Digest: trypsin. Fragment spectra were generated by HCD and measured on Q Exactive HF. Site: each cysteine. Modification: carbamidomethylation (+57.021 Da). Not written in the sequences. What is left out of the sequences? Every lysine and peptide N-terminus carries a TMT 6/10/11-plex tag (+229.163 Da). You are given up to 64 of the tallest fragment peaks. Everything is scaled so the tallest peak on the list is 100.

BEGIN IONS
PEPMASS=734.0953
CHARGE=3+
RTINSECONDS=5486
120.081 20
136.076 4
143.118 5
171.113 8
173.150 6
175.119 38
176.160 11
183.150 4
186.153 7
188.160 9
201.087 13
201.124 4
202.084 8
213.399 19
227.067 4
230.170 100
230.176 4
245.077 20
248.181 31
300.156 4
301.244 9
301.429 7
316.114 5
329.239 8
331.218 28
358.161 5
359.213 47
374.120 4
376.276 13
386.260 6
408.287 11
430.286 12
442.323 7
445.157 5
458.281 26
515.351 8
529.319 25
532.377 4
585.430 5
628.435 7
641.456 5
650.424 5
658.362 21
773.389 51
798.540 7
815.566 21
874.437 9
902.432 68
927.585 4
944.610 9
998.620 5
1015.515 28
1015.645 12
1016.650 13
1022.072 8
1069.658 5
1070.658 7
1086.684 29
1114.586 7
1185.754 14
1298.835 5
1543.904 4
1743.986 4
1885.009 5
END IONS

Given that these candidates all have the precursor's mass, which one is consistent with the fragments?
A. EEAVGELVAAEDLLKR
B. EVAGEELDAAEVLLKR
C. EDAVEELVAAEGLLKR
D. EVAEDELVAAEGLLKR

D, i.e. EVAEDELVAAEGLLKR. Matched fragment ions of the b and y series: 4 for A, 5 for B, 14 for C and 17 for D.

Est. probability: 0.99
Peak labels:
  143.118 int VA-28
  171.113 int VA
  175.119 y1
  201.087 int AE
  227.067 int ED-18
  230.170 intact tag
  245.077 int ED
  300.156 int VAE
  316.114 int AED
  331.218 a1
  358.161 int DEL
  359.213 b1
  374.120 int EDE
  408.287 y5(2+)
  430.286 a2
  445.157 int AEDE
  458.281 b2
  515.351 y2-17
  529.319 b3
  532.377 y2
  628.435 y3-17
  641.456 int GLLK
  658.362 b4
  773.389 b5
  798.540 y5-17
  815.566 y5
  874.437 a6
  902.432 b6
  927.585 y6-17
  944.610 y6
  998.620 y7-17
  1015.515 b7
  1015.645 y7
  1016.650 y7+i
  1069.658 y8-17
  1086.684 y8
  1114.586 b8
  1185.754 y9
  1298.835 y10